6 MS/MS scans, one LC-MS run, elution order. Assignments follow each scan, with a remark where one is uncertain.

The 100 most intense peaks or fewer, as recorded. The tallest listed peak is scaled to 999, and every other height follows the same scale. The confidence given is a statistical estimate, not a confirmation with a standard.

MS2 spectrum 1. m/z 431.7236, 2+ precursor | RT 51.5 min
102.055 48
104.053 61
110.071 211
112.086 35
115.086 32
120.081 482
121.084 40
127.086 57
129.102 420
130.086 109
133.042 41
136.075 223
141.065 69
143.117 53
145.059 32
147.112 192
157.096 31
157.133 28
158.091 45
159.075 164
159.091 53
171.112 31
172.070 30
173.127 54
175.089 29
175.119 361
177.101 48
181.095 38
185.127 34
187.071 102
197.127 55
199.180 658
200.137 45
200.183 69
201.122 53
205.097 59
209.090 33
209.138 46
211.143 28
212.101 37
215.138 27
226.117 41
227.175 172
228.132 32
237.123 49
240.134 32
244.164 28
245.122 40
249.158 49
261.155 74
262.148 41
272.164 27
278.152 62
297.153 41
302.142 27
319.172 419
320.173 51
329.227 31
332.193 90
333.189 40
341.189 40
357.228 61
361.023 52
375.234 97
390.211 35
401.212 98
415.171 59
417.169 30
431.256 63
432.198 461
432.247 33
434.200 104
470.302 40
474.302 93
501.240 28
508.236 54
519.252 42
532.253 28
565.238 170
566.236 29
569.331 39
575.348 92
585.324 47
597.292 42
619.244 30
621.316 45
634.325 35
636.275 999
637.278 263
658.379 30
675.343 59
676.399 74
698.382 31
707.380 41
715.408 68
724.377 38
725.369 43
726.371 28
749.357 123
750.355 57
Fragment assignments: 175.119 [y1]; 262.148 [y2]; 319.172 [y3]; 434.200 [y4]; 565.238 [y5]; 636.275 [y6]; 749.357 [y7]; 227.175 [b2]; 158.091 [y1-NH3]; 245.122 [y2-NH3]; 302.142 [y3-NH3]; 417.169 [y4-NH3]; 209.090 [y4-NH3²⁺]; 619.244 [y6-NH3]; 199.180 [a2]; 104.053 [immonium M]; 112.086 [immonium R-NH3]; 200.183 [a2 isotope]; 320.173 [y3 isotope]; 566.236 [y5 isotope]; 637.278 [y6 isotope]; 750.355 [y7 isotope]
First choice: LIAMDGSR
Confidence: 0.99
Competing matches: none

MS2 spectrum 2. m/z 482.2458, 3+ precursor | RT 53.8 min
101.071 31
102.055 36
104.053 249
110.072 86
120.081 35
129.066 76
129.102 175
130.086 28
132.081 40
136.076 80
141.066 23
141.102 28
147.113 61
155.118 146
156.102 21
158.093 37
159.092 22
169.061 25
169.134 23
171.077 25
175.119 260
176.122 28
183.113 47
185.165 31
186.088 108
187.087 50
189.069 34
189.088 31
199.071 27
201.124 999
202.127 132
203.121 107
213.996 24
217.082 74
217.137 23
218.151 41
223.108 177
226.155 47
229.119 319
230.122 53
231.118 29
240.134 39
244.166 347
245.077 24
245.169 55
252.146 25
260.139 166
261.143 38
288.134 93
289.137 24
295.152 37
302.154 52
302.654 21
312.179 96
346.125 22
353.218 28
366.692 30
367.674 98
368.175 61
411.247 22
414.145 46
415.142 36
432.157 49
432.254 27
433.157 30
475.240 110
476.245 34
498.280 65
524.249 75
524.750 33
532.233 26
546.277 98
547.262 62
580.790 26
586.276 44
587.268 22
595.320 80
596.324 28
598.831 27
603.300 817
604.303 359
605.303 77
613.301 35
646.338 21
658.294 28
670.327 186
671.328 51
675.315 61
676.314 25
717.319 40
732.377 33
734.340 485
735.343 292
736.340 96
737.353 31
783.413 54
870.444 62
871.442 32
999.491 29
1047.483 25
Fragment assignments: 175.119 [y1]; 432.254 [y4]; 595.320 [y5]; 732.377 [y6]; 366.692 [y6²⁺]; 1047.483 [y9]; 524.249 [y9²⁺]; 580.790 [y10²⁺]; 186.088 [b2]; 169.061 [b2-NH3]; 158.093 [a2]; 102.055 [immonium E]; 110.072 [immonium H]; 136.076 [immonium Y]; 176.122 [y1 isotope]; 524.750 [y9²⁺ isotope]; 596.324 [y5 isotope]
First choice: ANVIGEEHYSVAR
Confidence: 0.90
Competing matches: none

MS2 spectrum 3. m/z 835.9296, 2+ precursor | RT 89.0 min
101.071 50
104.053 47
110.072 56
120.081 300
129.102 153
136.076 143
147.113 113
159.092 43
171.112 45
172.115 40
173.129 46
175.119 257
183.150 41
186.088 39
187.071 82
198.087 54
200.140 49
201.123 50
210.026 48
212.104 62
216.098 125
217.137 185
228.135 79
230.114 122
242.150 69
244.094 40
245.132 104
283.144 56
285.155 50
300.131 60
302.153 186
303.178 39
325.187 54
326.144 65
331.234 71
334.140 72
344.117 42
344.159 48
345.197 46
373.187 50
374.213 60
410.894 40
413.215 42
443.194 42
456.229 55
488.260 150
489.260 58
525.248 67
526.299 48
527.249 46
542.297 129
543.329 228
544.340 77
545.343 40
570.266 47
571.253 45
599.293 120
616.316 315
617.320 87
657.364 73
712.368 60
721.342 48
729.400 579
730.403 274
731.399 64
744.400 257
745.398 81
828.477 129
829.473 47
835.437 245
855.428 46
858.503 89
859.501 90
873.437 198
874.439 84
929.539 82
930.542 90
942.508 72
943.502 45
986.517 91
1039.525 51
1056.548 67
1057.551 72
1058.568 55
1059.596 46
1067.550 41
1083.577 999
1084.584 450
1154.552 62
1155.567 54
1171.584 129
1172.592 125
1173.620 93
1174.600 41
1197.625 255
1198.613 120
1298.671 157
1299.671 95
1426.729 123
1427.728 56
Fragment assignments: 175.119 [y1]; 543.329 [y5]; 657.364 [y6]; 744.400 [y7]; 873.437 [y8]; 986.517 [y9]; 1083.577 [y10]; 542.297 [y10²⁺]; 1197.625 [y11]; 1298.671 [y12]; 1426.729 [y14]; 245.132 [b2]; 302.153 [b3]; 373.187 [b4]; 526.299 [y5-NH3]; 855.428 [y8-H2O]; 456.229 [b5-H2O]; 570.266 [b6-H2O]; 571.253 [b6-NH3]; 217.137 [a2]; 345.197 [a4]; 212.104 [int GAT-H2O]; 230.114 [int GAT]; 242.150 [int LGA]; 325.187 [int NPL]; 344.159 [int GATN]; 104.053 [immonium M]; 745.398 [y7 isotope]; 874.439 [y8 isotope]; 1084.584 [y10 isotope]; 1299.671 [y12 isotope]; 1427.728 [y14 isotope]
First choice: MLGATNPLESNPGTIR
Confidence: 0.99
Competing matches: none

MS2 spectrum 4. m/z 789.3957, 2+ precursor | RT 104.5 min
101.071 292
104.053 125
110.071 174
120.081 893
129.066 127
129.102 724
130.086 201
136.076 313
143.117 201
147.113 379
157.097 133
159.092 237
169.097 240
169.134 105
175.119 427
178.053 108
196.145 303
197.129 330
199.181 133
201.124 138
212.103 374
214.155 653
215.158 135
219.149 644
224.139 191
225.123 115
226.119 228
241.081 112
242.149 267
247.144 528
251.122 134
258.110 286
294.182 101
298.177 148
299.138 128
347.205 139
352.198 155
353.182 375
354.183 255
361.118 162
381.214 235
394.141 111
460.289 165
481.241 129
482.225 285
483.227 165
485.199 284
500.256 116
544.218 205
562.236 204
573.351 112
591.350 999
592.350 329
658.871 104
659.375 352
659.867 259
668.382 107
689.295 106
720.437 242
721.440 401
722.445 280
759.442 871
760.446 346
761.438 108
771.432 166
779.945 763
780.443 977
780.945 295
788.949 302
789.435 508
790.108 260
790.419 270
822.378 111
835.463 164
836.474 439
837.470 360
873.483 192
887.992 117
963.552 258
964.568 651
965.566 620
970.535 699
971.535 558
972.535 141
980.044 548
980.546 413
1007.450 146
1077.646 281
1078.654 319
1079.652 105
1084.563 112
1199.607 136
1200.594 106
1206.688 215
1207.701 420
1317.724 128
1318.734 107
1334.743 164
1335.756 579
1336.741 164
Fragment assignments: 147.113 [y1]; 294.182 [y2]; 381.214 [y3]; 591.350 [y5]; 759.442 [y7]; 873.483 [y8]; 970.535 [y9]; 1199.607 [y11]; 247.144 [b2]; 129.102 [y1-H2O]; 130.086 [y1-NH3]; 219.149 [a2]; 298.177 [int PLS]; 361.118 [int MDN]; 394.141 [int FMD]; 104.053 [immonium M]; 120.081 [immonium F]; 592.350 [y5 isotope]; 760.446 [y7 isotope]; 971.535 [y9 isotope]; 972.535 [y9 2nd isotope]
First choice: VFMDNPNPAPLSFK picked at isotope +1
Confidence: 0.99
Competing matches: none

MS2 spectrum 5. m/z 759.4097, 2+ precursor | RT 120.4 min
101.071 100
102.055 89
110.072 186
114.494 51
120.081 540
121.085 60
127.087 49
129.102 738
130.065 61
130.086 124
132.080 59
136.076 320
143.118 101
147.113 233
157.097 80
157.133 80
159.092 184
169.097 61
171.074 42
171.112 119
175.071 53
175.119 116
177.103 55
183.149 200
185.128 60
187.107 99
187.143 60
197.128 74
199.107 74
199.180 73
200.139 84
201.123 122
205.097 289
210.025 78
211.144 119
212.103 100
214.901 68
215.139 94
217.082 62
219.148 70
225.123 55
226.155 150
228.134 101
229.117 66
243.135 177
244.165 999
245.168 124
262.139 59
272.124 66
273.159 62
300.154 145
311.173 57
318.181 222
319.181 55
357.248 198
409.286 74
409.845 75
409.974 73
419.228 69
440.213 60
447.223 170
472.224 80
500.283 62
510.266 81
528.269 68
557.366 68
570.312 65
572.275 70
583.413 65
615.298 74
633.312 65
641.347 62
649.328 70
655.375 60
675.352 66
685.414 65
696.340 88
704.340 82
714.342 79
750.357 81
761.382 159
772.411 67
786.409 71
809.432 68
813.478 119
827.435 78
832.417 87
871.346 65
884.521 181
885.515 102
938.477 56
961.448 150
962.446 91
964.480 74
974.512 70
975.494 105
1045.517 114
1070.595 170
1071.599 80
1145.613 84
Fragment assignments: 147.113 [y1]; 244.165 [y2]; 357.248 [y3]; 557.366 [y5]; 813.478 [y7]; 884.521 [y8]; 1070.595 [y9]; 205.097 [b2]; 318.181 [b3]; 447.223 [b4]; 704.340 [b6]; 129.102 [y1-H2O]; 130.086 [y1-NH3]; 226.155 [y2-H2O]; 615.298 [b5-H2O]; 177.103 [a2]; 419.228 [a4]; 300.154 [int GLE]; 101.071 [immonium Q]; 102.055 [immonium E]; 120.081 [immonium F]; 159.092 [immonium W]; 121.085 [immonium F isotope]; 245.168 [y2 isotope]; 319.181 [b3 isotope]; 1071.599 [y9 isotope]
First choice: FGLEWAQQTVIPK picked at isotope +1
Confidence: 0.99
Competing matches: none

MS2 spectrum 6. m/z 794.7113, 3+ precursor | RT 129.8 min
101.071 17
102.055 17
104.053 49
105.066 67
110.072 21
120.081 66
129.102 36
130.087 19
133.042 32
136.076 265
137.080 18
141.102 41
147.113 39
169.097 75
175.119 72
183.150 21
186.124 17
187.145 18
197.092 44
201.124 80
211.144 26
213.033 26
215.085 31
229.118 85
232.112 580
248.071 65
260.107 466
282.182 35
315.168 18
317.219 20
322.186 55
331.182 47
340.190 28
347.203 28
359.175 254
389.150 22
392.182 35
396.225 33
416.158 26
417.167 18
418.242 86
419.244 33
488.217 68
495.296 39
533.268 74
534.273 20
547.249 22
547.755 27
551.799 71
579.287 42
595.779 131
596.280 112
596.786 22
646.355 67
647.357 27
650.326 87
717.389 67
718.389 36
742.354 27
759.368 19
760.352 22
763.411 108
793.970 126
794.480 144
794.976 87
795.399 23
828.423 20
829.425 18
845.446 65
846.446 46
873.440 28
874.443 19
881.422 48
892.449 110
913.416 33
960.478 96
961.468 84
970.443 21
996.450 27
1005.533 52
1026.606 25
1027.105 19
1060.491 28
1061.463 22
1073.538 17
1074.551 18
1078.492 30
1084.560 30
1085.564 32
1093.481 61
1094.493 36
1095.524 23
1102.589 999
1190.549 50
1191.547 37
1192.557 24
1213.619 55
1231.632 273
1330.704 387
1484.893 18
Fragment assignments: 175.119 [y1]; 347.203 [y3]; 418.242 [y4]; 533.268 [y5]; 646.355 [y6]; 717.389 [y7]; 845.446 [y8]; 960.478 [y9]; 248.071 [b2]; 416.158 [b4]; 742.354 [b7]; 315.168 [y6-NH3²⁺]; 828.423 [y8-NH3]; 101.071 [immonium Q]; 102.055 [immonium E]; 133.042 [immonium C(cam)]; 136.076 [immonium Y]; 137.080 [immonium Y isotope]; 419.244 [y4 isotope]; 534.273 [y5 isotope]; 647.357 [y6 isotope]; 718.389 [y7 isotope]; 829.425 [y8-NH3 isotope]; 846.446 [y8 isotope]
First choice: SC[Carbamidomethyl]PAINVYSAEN[Deamidated]LDQALDAATR picked at isotope +2
Confidence: 0.70
Competing matches: SC[Carbamidomethyl]PAINVYSAENLDQALDAATR picked at isotope +3, 0.15
Either deamidation, or the instrument picked a heavier isotope.

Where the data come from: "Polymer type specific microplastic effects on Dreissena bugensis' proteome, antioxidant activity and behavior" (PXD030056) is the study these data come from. Sample: Dreissena rostriformis bugensis. The sample: material: digestive gland. Digestion: trypsin. The experiment used Q Exactive HF-X as its mass spectrometer.